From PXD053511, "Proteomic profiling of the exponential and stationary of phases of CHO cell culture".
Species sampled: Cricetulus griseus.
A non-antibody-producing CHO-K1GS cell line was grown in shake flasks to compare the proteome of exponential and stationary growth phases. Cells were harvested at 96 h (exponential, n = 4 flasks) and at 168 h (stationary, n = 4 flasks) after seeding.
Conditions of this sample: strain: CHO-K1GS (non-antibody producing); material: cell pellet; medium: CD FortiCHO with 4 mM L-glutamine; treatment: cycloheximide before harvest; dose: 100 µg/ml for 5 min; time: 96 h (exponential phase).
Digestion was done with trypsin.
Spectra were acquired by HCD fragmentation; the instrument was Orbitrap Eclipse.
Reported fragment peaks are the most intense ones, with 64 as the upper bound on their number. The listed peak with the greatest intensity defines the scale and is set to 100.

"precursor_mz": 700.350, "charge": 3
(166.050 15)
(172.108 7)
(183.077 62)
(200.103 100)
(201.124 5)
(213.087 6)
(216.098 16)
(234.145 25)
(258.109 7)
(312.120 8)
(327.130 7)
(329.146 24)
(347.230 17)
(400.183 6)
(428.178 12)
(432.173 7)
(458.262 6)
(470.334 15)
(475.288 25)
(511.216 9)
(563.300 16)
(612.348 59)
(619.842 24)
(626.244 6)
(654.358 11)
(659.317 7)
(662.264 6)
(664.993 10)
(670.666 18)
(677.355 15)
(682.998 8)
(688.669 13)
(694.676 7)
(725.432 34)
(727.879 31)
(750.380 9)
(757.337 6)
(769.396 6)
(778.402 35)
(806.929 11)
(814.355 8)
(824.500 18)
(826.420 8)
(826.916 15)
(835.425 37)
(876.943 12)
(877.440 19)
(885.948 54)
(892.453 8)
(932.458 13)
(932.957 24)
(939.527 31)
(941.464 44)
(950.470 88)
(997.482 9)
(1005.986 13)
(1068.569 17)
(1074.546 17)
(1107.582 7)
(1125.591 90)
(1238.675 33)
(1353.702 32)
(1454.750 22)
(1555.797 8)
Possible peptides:
  AQETNTTDLGEDVIHQLSK 99%
Precursor neutral mass: 2098.028 Da
Order not shown by the fragments: A1-Q2, S18-K19
Ions assigned:
172.11 → a2
183.08 → b2-NH3
200.10 → b2
201.12 → internal-LS
216.10 → internal-TN
234.15 → y2
258.11 → internal-QE
312.12 → b3-NH3
329.15 → b3
347.23 → y3
432.17 → internal-NTTD
458.26 → y4-NH3
475.29 → y4
563.30 → y10²⁺
612.35 → y5
619.84 → y11²⁺
677.36 → y12²⁺
694.68 → precursor-NH3³⁺
725.43 → y6
727.88 → y13²⁺
769.40 → y14-H2O²⁺
778.40 → y14²⁺
824.50 → y7
826.42 → y15-H2O²⁺
826.92 → y15-NH3²⁺
835.43 → y15²⁺
876.94 → y16-H2O²⁺
877.44 → y16-NH3²⁺
885.95 → y16²⁺
939.53 → y8
941.46 → y17-H2O²⁺
950.47 → y17²⁺
1005.99 → y18-NH3²⁺
1068.57 → y9
1107.58 → y10-H2O
1125.59 → y10
1238.68 → y11
1353.70 → y12
1454.75 → y13
1555.80 → y14